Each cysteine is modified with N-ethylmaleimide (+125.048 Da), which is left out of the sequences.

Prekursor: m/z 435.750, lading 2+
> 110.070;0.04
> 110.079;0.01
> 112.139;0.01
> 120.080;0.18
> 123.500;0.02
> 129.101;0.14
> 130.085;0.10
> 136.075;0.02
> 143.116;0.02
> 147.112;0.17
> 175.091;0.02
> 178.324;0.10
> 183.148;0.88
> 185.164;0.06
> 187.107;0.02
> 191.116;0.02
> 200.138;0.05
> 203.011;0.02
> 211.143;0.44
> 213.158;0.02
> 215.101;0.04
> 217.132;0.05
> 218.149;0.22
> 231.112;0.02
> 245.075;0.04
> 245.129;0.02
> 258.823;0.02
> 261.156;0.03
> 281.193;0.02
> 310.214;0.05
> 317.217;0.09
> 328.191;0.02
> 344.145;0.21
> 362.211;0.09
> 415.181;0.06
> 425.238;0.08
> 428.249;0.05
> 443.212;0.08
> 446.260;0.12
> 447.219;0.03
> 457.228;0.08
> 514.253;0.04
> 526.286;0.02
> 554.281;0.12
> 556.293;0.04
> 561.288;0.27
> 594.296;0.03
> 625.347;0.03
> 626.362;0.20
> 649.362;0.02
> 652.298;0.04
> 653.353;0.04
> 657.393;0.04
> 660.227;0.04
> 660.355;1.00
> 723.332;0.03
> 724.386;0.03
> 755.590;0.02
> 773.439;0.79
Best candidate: PLVDEVAK (almost certain, 99%)
Mods: none | Molecular formula: C39H67N9O13 | Monoisotopic mass: 869.4858 Da | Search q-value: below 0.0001 | Precursor neutral mass: 869.485 Da
Assigned peaks: 129.101 (y1-H2O), 130.085 (y1-NH3), 147.112 (y1), 183.148 (a2), 185.164 (int. LV-CO), 187.107 (int. VD-CO), 200.138 (y2-H2O), 211.143 (b2), 213.158 (int. LV), 215.101 (int. VD), 218.149 (y2), 245.075 (int. DE), 310.214 (b3), 317.217 (y3), 344.145 (int. VDE), 415.181 (int. DEVA), 425.238 (b4), 428.249 (y4-H2O), 443.212 (int. VDEV), 446.260 (y4), 457.228 (int. LVDE), 526.286 (a5), 554.281 (b5), 561.288 (y5), 653.353 (b6), 660.355 (y6), 724.386 (b7), 773.439 (y7)

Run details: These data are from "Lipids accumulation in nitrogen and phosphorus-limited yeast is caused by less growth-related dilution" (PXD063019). Organisms in this study: Yarrowia lipolytica and Rhodotorula toruloides. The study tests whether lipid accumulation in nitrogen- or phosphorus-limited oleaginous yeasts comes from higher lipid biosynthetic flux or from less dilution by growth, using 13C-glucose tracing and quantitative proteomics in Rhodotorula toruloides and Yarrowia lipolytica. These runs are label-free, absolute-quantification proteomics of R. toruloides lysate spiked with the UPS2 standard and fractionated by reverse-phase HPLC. Proteins were cut into peptides with trypsin. Fragmentation | HCD.